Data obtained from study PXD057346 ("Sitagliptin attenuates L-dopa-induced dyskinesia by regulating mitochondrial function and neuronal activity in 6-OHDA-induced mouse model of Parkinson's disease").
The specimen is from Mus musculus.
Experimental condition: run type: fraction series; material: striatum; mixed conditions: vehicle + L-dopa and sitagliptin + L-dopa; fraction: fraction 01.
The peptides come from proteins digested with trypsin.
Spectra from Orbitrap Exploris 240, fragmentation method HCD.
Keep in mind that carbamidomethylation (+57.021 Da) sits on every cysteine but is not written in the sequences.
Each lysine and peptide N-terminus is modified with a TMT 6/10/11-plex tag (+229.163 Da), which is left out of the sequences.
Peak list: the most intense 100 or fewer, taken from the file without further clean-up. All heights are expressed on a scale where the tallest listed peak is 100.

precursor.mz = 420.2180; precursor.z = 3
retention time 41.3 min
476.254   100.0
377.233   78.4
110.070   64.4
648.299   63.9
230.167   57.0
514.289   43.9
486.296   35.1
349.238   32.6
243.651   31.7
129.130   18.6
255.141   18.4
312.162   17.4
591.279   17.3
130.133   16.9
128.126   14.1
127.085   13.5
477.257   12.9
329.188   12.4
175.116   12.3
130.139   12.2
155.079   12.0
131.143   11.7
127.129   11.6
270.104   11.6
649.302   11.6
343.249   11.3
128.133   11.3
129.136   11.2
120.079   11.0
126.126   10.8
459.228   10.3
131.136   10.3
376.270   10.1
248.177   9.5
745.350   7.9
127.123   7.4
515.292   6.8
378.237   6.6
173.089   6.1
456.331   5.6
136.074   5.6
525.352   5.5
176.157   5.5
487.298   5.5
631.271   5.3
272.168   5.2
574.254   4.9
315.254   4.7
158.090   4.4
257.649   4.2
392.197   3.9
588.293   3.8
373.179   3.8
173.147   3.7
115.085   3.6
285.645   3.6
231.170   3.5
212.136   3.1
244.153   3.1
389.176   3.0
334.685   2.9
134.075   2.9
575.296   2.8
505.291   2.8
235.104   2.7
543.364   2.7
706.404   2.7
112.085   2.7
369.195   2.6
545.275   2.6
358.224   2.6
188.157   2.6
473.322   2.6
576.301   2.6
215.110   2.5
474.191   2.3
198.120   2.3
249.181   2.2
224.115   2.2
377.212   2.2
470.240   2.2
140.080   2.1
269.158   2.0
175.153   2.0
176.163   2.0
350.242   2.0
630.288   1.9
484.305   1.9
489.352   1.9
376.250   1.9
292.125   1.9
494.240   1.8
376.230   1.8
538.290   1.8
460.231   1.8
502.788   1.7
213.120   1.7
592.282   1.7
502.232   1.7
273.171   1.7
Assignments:
476.254	y4
377.233	b1
110.070	imm(H)
648.299	y6
230.167	tag ion
514.289	b2
486.296	a2
349.238	a1
129.130	tag reporter
255.141	y2-17
312.162	y3-17
591.279	y5
130.133	tag reporter
128.126	tag reporter
127.085	internal-PG-28
477.257	y4 isotope
329.188	y3
175.116	y1
130.139	tag reporter
155.079	internal-PG
131.143	tag reporter
127.129	tag reporter
270.104	internal-PGN[+0.9840]
649.302	y6 isotope
128.133	tag reporter
129.136	tag reporter
120.079	imm(F)
126.126	tag reporter
459.228	y4-17
131.136	tag reporter
745.350	y7
127.123	tag reporter
515.292	b2 isotope
378.237	b1 isotope
487.298	a2 isotope
631.271	y6-17
272.168	y2
574.254	y5-17
158.090	y1-17
257.649	b2^2+
392.197	b5^2+
373.179	y7^2+
231.170	tag ion isotope
334.685	b4^2+
112.085	imm(R-17)
474.191	internal-PGN[+0.9840]FG
350.242	a1 isotope
494.240	b7^2+
460.231	y4-17 isotope
592.282	y5 isotope
273.171	y2 isotope
Interpretation: FHPGN[+0.9840]FGPR, 0.99
Modified residues: deamidation on N5
Mass error: -10.8 ppm
Explained intensity: 82%
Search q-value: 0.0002
Organism: Mus musculus
Order taken from the database: none